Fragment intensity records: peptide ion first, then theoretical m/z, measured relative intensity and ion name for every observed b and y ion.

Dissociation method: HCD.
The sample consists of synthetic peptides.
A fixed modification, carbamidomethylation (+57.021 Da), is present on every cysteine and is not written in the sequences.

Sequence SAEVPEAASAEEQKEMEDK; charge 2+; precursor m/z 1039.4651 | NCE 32
147.1128	30	y1
159.0764	330	b2
262.1397	80	y2
288.1190	999	b3
387.1874	120	b4
391.1823	30	y3
522.2228	50	y4
651.2654	30	y5
684.3199	50	b7
733.3274	90	y13^2
755.3570	30	b8
779.3604	70	y6
797.8487	60	y14^2
846.3751	899	y15^2
895.9093	90	y16^2
907.4189	40	y7
1036.4615	100	y8
1165.5042	90	y9
1236.5413	120	y10
1323.5732	210	y11
1394.6104	160	y12
1465.6475	80	y13
1594.6901	30	y14
1691.7429	709	y15

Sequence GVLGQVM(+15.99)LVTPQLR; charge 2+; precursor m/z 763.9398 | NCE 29
157.0972	90	b2
175.1190	90	y1
270.1812	130	b3
288.2030	40	y2
327.2027	90	b4
416.2616	20	y3
455.2613	140	b5
487.2786	30	y8^2
513.3143	889	y4
536.8128	100	y9^2
554.3297	150	b6
600.8421	50	y10^2
614.3621	999	y5
629.3528	90	y11^2
685.8948	250	y12^2
701.3651	70	b7
713.4304	480	y6
814.4492	100	b8
826.5145	370	y7
913.5176	100	b9
973.5499	609	y8
1014.5652	70	b10
1072.6183	370	y9
1200.6769	60	y10
1257.6984	150	y11
1370.7825	20	y12

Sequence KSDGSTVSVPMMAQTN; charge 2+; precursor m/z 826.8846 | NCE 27
133.0608	100	y1
234.1084	320	y2
362.1670	100	y3
433.2041	40	y4
479.7456	50	b10^2
545.2659	60	b11^2
610.7861	60	b12^2
646.3047	50	b13^2
675.3308	180	b7
760.8578	180	b15^2
762.3629	130	b8
792.3379	829	y7
861.4312	999	b9
891.4063	80	y8
1089.5245	130	b11
1220.5649	140	b12
1291.6021	140	b13
1419.6606	80	b14

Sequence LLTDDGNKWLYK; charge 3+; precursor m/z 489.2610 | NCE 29
147.1128	719	y1
227.1754	500	b2
310.1761	999	y2
423.2602	350	y3
426.2423	60	y6^2
429.2218	50	b8^2
454.7531	40	y7^2
512.2665	120	y8^2
569.7800	210	y9^2
609.3395	689	y4
620.3038	709	y10^2
676.8459	280	y11^2
851.4774	130	y6
908.4988	300	y7
1023.5258	440	y8
1043.5156	50	b9
1138.5527	310	y9
1239.6005	80	y10

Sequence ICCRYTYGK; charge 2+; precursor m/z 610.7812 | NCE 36
147.1128	539	y1
204.1343	999	y2
274.1220	90	b2
367.1976	290	y3
468.2453	70	y4
554.2391	559	y8^2
590.2537	180	b4
753.3171	90	b5
854.3647	340	b6
947.4404	589	y7
1017.4281	260	b7
1074.4496	240	b8
1107.4711	789	y8

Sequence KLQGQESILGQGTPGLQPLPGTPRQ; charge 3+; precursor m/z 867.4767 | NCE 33
147.0764	210	y1
242.1863	20	b2
328.1797	240	y6^2
370.2449	60	b3
384.7218	10	y7^2
400.2303	190	y3
427.2664	10	b4
433.2481	20	y8^2
497.2774	20	y9^2
499.2875	20	b9^2
501.2780	30	y4
527.7982	10	b10^2
555.3250	40	b5
558.2994	80	y5
620.3383	70	b12^2
630.8566	210	y12^2
655.3522	809	y6
670.8621	20	b13^2
684.3675	60	b6
768.4363	50	y7
771.3995	60	b7
865.4890	999	y8
884.4836	150	b8
993.5476	140	y9
997.5677	120	b9
1054.5891	40	b10
1106.6317	20	y10
1163.6531	40	y11
1182.6477	40	b11
1239.6692	20	b12
1260.7059	220	y12
1340.7168	60	b13